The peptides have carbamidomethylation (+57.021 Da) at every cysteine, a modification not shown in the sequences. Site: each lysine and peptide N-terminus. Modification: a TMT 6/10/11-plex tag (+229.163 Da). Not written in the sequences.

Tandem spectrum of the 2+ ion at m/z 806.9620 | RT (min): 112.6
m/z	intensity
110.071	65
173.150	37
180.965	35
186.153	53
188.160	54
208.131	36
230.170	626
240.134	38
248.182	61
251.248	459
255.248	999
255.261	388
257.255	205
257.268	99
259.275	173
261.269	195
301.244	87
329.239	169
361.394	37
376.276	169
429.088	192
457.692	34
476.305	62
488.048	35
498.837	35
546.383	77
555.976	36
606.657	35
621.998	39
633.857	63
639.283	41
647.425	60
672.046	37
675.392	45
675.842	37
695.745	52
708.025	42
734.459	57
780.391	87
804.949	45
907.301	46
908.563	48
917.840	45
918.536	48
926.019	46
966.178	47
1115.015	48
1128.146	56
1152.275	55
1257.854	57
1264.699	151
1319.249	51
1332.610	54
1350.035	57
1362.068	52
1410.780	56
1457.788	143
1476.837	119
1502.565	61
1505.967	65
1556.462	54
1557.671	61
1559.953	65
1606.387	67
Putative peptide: VFSGCVSTGLK
ID confidence: 90%
Runners-up: -
Modifications: only the fixed ones; Elemental formula: C66[13C]8H123N15[15N]2O20S; Calculated mass: 1611.9060 Da; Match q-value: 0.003; Protein: Eukaryotic translation elongation factor 2b (A0A3Q2DAR4); Location: 416-426; Organism: Cyprinodon variegatus; Precursor neutral mass: 1611.909 Da; Stretches of unproven order: S3-C5, G9-L10
Fragment assignments: cleaved tag (230.170), y1 (376.276), b1 (329.239), b5 (780.391), a1 (301.244), y3 (546.383), b2 (476.305), y4 (647.425), y5 (734.459)

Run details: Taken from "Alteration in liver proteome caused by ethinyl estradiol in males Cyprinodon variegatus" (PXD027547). The material is from Cyprinodon variegatus. Experimental condition: run type: fraction series; material: liver; sex: male; TMT mix: 5 ethinyl estradiol 100 ng/L pools and 5 solvent control (DMSO) pools; time: 7 days exposure. Proteolysis was carried out with trypsin. Instrument of acquisition: LTQ Orbitrap Elite.